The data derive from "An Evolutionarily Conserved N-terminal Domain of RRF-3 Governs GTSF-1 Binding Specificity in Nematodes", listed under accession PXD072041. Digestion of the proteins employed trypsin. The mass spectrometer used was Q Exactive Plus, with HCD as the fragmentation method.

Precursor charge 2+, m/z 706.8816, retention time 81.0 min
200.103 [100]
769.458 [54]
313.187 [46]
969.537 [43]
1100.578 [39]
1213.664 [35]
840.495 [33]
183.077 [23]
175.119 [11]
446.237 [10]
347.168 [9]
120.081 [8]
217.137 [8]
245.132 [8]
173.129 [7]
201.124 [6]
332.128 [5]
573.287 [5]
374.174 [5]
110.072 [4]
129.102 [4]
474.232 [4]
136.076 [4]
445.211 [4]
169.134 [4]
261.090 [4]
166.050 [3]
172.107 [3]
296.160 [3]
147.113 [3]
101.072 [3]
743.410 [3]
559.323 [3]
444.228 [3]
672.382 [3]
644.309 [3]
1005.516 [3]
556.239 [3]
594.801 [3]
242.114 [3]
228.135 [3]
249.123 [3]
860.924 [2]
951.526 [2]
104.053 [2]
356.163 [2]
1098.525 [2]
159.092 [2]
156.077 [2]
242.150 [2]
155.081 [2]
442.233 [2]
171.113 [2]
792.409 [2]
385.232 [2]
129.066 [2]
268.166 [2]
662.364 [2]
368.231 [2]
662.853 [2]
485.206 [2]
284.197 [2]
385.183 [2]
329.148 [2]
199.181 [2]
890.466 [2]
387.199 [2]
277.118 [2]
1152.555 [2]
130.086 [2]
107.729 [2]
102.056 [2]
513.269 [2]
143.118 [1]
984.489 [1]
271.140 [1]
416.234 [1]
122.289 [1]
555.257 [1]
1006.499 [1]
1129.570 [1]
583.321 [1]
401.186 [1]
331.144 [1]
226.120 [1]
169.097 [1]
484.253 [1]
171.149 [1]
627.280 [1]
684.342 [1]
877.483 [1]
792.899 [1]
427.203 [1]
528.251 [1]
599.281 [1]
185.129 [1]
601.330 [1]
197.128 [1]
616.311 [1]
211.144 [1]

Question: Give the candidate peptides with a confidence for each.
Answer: AQLMEAPLIVGDR 99%

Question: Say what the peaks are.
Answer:
- y1, 175.119
- y3, 347.168
- y4, 446.237
- y5, 559.323
- y7, 769.458
- y7++, 385.232
- y8, 840.495
- y9, 969.537
- y10, 1100.578
- y11, 1213.664
- b2, 200.103
- b3, 313.187
- b4, 444.228
- b6, 644.309
- y9-H2O, 951.526
- y12-H2O++, 662.364
- y12-NH3++, 662.853
- b2-NH3, 183.077
- b3-NH3, 296.160
- b4-NH3, 427.203
- b5-H2O, 555.257
- b5-NH3, 556.239
- b6-NH3, 627.280
- a2, 172.107
- a4, 416.234
- a6, 616.311
- internal AP, 169.097
- internal PL, 211.144
- internal LM-CO, 217.137
- internal QL, 242.150
- internal LM, 245.132
- internal ME, 261.090
- internal MEA, 332.128
- internal LME-H2O, 356.163
- internal LME, 374.174
- internal LMEA, 445.211
- immonium Q, 101.072
- immonium E, 102.056
- immonium M, 104.053